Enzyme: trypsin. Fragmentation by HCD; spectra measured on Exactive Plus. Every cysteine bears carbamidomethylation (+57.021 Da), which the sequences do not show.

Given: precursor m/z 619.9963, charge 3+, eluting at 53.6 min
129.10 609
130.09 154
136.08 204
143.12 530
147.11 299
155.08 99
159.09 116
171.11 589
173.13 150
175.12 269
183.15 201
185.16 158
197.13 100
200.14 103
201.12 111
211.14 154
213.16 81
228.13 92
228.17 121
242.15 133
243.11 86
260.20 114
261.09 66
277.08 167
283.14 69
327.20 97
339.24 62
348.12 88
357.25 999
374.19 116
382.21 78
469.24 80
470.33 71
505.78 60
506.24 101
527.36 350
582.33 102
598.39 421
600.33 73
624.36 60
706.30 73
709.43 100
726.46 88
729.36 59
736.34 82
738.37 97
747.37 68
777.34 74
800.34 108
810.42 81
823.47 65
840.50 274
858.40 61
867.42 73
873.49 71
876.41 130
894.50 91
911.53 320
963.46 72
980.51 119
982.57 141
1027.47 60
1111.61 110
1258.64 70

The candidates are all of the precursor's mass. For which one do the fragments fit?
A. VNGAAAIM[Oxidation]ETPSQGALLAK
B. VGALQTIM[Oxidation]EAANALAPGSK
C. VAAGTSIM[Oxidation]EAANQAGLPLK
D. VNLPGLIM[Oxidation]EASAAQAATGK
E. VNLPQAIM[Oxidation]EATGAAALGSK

The answer is VAAGTSIM[Oxidation]EAANQAGLPLK, option C.

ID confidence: almost certain, 99%
Peak annotations: 147.11 = y1; 260.20 = y2; 357.25 = y3; 470.33 = y4; 527.36 = y5; 598.39 = y6; 726.46 = y7; 840.50 = y8; 911.53 = y9; 982.57 = y10; 1111.61 = y11; 1258.64 = y12; 171.11 = b2; 242.15 = b3; 600.33 = b7; 747.37 = b8; 876.41 = b9; 129.10 = y1-H2O; 130.09 = y1-NH3; 339.24 = y3-H2O; 709.43 = y7-NH3; 823.47 = y8-NH3; 894.50 = y9-NH3; 382.21 = b5-H2O; 469.24 = b6-H2O; 582.33 = b7-H2O; 729.36 = b8-H2O; 858.40 = b9-H2O; 143.12 = a2; 173.13 = int SI-CO; 183.15 = int LP-CO; 201.12 = int SI; 211.14 = int LP; 243.11 = int NQ; 277.08 = int M[Oxidation]E; 348.12 = int M[Oxidation]EA